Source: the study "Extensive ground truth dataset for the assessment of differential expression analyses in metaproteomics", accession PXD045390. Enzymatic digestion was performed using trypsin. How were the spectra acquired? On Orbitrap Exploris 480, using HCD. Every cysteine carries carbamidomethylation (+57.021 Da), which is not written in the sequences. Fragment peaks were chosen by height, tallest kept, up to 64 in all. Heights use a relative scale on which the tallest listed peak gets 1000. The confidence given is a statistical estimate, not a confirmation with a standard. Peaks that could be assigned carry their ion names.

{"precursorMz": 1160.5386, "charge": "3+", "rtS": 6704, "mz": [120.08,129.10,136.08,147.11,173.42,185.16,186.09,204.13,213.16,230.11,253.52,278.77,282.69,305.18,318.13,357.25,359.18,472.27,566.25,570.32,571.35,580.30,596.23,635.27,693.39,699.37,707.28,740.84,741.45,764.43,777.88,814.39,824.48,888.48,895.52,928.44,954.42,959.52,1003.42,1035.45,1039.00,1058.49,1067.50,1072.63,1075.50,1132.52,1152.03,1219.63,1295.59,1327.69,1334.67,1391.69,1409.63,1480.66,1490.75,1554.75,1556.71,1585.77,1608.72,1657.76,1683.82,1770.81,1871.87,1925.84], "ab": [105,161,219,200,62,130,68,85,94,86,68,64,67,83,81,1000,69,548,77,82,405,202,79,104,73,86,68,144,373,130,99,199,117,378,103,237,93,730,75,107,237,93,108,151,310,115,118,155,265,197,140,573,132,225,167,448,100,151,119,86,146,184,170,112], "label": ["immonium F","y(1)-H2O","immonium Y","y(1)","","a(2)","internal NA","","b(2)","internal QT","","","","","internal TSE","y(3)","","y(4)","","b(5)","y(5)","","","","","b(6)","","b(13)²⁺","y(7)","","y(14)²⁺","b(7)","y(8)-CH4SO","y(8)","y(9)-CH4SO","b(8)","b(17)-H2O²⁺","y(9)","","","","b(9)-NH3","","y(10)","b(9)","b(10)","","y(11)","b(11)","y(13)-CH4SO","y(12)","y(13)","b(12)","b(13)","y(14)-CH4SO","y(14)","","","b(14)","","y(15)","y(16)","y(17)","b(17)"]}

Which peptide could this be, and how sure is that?
1) VLDKNEDNFGYNAQTSEYGDM[+15.9949]IAM[+15.9949]GIVDPLK (0.99)

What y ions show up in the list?
y1, y3, y4, y5, y7, y8, y9, y10, y11, y12, y13, y14, y15, y16 and y17.